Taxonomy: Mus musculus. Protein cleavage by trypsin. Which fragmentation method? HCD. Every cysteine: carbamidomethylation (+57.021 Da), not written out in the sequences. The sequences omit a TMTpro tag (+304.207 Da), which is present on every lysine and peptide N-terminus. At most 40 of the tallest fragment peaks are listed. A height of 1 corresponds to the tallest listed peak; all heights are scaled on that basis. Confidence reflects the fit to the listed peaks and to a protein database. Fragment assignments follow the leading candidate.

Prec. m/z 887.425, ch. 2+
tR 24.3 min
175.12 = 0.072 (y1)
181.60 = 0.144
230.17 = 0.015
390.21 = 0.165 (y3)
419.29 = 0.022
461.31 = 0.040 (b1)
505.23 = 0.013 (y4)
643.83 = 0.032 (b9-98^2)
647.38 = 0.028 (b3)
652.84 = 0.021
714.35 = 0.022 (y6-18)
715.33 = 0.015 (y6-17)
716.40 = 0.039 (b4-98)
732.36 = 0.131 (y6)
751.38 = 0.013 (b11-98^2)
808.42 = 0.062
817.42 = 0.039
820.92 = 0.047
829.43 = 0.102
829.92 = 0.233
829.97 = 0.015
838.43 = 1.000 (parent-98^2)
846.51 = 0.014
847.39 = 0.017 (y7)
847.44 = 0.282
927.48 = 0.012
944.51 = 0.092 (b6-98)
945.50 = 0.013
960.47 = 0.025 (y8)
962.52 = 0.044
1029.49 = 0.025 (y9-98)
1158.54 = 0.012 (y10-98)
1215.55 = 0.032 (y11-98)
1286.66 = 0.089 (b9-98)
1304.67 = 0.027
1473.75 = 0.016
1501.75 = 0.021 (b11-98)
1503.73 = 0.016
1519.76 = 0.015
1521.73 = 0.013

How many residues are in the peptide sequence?
The peptide is 12 residues long.

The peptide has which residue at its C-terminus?
Arginine (R)

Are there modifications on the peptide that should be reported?
Yes, the peptide carries phosphorylation on S4.

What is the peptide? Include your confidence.
* RGES(ph)LDNLDSQR, probability 0.99